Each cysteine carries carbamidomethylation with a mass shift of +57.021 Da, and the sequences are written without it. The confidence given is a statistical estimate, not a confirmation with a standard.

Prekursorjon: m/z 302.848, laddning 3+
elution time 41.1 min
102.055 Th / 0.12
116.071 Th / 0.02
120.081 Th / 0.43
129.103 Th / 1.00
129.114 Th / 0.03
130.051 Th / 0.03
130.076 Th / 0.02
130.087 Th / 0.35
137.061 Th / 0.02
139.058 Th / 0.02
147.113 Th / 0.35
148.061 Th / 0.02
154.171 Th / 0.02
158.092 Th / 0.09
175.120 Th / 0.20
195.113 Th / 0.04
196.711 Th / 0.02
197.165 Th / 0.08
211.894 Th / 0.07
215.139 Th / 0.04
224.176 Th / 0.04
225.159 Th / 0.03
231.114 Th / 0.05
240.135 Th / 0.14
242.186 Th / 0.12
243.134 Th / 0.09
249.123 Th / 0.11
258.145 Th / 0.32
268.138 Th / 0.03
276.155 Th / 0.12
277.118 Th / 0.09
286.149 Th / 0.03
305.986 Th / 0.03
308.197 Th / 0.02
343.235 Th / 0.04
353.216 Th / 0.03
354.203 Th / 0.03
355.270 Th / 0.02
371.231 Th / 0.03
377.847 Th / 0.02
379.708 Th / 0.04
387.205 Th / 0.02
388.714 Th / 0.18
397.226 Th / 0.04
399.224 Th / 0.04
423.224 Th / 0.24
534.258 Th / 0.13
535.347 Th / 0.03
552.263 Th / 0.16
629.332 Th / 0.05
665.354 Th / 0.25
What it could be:
- LKLEFEK, 0.99
Modifications: none | Formula: C43H71N9O12 | Calculated mass: 905.5222 Da | Explained intensity: 78% | Bond coverage: 6 of 6 | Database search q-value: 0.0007 | From protein: Glutamate carboxypeptidase, M20 family (CD630_28220, Q183Q5) | Protein positions: 46-52 | Protein's organism: Clostridioides difficile
Peak annotations:
* 147.11 = y1
* 276.16 = y2
* 423.22 = y3
* 552.26 = y4
* 665.35 = y5
* 397.23 = y6 2+
* 242.19 = b2
* 355.27 = b3
* 129.10 = y1-H2O
* 130.09 = y1-NH3
* 258.15 = y2-H2O
* 534.26 = y4-H2O
* 388.71 = y6-NH3 2+
* 224.18 = b2-H2O
* 225.16 = b2-NH3
* 215.14 = LE-CO internal
* 243.13 = LE internal
* 249.12 = EF-CO internal
* 277.12 = EF internal
* 353.22 = KLE-H2O internal
* 371.23 = KLE internal
* 102.06 = imm. E
* 120.08 = imm. F

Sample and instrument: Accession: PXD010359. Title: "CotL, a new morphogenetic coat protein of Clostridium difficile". Biological source: Clostridioides difficile 630. Conditions of this sample: strain: 630; material: spores; extract: total spore proteins, urea 8 M. Digestion: trypsin. These are HCD spectra acquired on Q Exactive HF.